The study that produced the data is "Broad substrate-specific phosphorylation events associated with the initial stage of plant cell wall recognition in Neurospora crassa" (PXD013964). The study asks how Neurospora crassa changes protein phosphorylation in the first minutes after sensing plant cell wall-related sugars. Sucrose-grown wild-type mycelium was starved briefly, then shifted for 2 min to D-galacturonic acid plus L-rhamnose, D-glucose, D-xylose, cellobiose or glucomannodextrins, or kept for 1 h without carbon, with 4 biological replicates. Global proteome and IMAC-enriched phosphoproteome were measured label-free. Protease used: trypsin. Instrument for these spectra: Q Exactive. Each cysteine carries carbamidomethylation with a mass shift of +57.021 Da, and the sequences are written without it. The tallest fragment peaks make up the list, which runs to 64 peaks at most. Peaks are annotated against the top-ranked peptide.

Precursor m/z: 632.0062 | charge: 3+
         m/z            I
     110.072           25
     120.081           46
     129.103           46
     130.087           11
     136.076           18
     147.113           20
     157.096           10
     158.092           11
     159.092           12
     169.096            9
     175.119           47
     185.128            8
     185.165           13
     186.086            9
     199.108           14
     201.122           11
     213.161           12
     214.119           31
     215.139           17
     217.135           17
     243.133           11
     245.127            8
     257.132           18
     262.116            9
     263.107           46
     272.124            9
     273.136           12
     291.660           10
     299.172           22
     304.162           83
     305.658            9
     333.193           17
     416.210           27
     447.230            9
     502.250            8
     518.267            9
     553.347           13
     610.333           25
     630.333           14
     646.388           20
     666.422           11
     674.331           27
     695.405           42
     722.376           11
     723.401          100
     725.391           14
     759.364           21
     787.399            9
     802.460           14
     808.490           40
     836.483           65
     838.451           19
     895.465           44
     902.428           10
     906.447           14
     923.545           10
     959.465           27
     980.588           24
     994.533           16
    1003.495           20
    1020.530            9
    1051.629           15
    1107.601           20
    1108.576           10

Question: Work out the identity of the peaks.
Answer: 263.107 y2 +PM[+15.9949], 674.331 y6, 902.428 y8 +DI, 959.465 y9 +G, 416.210 b3 +CVR, 257.132 b4^2+ +P, 305.658 b5^2+ +P, 723.401 b6 +I, 836.483 b7 +I, 1107.601 b10 +VGD, 199.108 y2-64, 610.333 y6-64, 895.465 y9-64, 994.533 y10-64, 695.405 a6, 808.490 a7, 272.124 internal VGD

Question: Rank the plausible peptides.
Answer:
1) CVRPPIIVGDISRPAPM[+15.9949] (firm, 99%)

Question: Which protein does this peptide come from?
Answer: 5-methyltetrahydropteroyltriglutamate--homocysteine S-methyltransferase (met-8, Q1K5P6), residues 526 to 542.

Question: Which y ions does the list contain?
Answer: y2, y6, y8 and y9.

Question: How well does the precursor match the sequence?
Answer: That is an error of +0.2 ppm, since the calculated m/z is 632.0061.